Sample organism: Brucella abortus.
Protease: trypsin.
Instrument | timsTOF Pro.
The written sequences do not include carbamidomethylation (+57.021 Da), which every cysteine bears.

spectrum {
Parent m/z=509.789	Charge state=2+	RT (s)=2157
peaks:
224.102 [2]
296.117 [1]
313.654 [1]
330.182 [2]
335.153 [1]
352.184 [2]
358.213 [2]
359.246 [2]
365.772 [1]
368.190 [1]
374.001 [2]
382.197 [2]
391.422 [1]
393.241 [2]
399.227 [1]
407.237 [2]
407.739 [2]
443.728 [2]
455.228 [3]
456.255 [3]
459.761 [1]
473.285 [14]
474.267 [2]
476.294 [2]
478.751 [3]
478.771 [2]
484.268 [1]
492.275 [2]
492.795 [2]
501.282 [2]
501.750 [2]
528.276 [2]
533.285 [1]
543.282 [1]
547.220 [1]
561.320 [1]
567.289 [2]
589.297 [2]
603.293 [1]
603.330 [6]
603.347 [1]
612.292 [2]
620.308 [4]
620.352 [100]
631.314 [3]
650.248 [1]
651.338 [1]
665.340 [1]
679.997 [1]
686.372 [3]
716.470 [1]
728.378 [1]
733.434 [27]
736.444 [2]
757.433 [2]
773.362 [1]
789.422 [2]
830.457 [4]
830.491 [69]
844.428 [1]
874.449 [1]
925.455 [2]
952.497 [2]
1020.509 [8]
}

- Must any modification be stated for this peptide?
  No, nothing to report.

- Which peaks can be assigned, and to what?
  359.246 is y3 | 473.285 is y4 | 620.352 is y5 | 733.434 is y6 | 830.491 is y7 | 399.227 is b4 | 456.255 is y4-NH3 | 603.330 is y5-NH3 | 407.237 is y7-NH3++ | 528.276 is b5-H2O | 501.282 is prec-NH3++ | 358.213 is internal PIF

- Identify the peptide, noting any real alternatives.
  1) TSPIFNALR (0.99)

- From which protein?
  ATP phosphoribosyltransferase regulatory subunit (hisZ, Q579Q7), residues 8 to 16.

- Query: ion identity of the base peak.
  m/z 620.352 = y5; the last 5 residues (FNALR), charge 1+.